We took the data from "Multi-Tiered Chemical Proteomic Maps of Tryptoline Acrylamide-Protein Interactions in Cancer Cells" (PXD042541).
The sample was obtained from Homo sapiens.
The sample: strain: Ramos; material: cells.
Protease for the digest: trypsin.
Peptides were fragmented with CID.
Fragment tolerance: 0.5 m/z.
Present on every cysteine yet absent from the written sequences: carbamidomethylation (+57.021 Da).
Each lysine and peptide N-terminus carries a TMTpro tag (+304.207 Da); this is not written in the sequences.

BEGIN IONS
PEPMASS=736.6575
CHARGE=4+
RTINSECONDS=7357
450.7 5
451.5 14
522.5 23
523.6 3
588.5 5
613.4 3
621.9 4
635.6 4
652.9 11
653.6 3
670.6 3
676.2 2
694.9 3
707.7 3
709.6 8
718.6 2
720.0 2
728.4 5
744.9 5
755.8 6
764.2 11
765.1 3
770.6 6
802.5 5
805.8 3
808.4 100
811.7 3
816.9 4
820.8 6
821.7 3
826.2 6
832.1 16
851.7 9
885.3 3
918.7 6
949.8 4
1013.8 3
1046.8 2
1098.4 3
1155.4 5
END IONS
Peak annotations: 451.5 [y1] | 522.5 [y2] | 523.6 [y2 isotope] | 621.9 [y8^2+] | 635.6 [y3] | 652.9 [b9^2+] | 709.6 [b10^2+] | 718.6 [b4] | 764.2 [y11^2+] | 820.8 [y12^2+] | 851.7 [b13^2+] | 885.3 [y13^2+] | 918.7 [b6] | 949.8 [y14^2+] | 1013.8 [y15^2+] | 1046.8 [b7] | 1098.4 [b17^2+] | 1155.4 [b18^2+]
Peptide matches:
1. EAVNSLQEELANVQDHLNLAK - secure, 99%
Formula: C115[13C]14H213N31[15N]4O42
Theoretical neutral mass: 2942.5958 Da
Share of listed intensity explained: 39%
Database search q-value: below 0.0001
Protein's organism: Homo sapiens
Measured neutral mass: 2942.601 Da